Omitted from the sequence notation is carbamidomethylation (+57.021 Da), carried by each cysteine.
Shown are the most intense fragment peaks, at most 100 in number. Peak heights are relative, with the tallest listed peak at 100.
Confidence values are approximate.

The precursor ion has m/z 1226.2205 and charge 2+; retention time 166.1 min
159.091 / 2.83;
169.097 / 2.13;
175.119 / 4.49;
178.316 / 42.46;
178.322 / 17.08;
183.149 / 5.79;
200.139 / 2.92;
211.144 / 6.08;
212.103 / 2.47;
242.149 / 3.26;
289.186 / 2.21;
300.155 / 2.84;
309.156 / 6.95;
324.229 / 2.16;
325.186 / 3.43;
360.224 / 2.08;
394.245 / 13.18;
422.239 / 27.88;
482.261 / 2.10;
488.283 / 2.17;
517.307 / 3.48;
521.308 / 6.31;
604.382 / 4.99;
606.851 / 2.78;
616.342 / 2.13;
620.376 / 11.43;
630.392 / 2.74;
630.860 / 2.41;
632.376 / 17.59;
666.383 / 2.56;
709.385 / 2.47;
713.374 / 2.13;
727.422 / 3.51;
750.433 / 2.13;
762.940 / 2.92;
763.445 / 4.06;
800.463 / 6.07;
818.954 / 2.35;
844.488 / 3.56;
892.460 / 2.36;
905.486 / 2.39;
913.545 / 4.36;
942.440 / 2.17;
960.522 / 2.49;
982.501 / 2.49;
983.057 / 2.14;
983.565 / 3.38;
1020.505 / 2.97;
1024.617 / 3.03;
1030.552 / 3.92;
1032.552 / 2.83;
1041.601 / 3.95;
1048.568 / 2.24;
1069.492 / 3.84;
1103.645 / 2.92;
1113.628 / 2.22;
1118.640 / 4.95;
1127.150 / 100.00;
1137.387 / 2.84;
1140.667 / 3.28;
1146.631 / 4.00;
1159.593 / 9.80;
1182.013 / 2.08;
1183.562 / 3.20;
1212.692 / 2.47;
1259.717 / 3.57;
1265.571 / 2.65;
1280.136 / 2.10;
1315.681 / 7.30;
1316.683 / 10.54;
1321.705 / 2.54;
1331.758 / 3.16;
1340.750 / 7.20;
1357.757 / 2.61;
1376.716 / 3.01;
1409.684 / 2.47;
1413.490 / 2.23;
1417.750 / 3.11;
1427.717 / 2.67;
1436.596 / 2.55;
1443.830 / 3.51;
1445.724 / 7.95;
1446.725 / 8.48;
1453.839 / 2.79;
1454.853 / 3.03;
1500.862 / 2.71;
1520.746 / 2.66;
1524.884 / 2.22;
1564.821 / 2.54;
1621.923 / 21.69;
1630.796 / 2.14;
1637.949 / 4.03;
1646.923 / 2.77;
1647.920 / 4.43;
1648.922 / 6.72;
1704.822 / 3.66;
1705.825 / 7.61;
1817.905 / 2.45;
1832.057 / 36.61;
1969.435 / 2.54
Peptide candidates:
  VVPPNIPIPALAEVQLALQQAAAK: very strong, 99%
Modified residues: none | Chemical formula: C113H191N29O31 | Calculated monoisotopic mass: 2450.4261 Da | Precursor mass error: +0.1 ppm | Intensity explained: 48% | Bonds covered: 14 of 23 | Measured neutral mass: 2450.426 Da
Marked peaks:
- 1127.150: y22(2+)
- 1832.057: y18
- 422.239: PPNI internal
- 1621.923: y16
- 632.376: PPNIPI internal
- 620.376: b6
- 1340.750: y13
- 309.156: PPN internal
- 800.463: y8
- 1118.640: y22-NH3(2+)
- 913.545: y9
- 763.445: y15(2+) 13C
- 1041.601: y10
- 727.422: y14(2+)
- 325.186: PNI internal
- 1140.667: y11
- 1454.853: y14 13C
- 762.940: y15(2+)
- 200.139: y2-H2O
- 300.155: AEV internal
- 1453.839: y14
- 1524.884: y15
- 289.186: y3
- 488.283: y5
- 324.229: IPI internal
- 616.342: y6
- 482.261: PALAE internal
- 360.224: y4

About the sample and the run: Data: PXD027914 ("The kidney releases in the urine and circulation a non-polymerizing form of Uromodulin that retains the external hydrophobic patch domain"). Sample details: organism: Homo sapiens; method: Orbitrap Fusion Lumos, trypsin digest, EThcD. Proteolysis: trypsin. The fragments were produced by HCD.